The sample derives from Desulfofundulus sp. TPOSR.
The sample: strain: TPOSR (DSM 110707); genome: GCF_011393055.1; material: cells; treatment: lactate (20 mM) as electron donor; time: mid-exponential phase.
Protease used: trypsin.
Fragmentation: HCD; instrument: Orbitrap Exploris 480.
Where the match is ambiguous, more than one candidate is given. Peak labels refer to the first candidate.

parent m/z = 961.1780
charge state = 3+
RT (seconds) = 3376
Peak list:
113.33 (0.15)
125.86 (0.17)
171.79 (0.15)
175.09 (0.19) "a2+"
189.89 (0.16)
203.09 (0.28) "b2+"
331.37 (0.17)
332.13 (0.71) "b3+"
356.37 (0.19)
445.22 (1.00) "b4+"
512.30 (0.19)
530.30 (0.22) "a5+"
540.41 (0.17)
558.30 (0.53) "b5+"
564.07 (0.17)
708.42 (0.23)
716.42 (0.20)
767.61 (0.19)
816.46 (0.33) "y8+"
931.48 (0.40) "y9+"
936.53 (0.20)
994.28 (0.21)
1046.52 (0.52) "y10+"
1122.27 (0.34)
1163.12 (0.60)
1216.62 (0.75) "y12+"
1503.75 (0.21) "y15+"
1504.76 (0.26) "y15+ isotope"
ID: AMELLPLGPVMIIDTAGLDDTGELGALR [probable, 90%]
Molecular formula: C126H213N31O41S2; Calculated mass: 2880.4977 Da; Mass error: +5.0 ppm; Share of listed intensity explained: 61%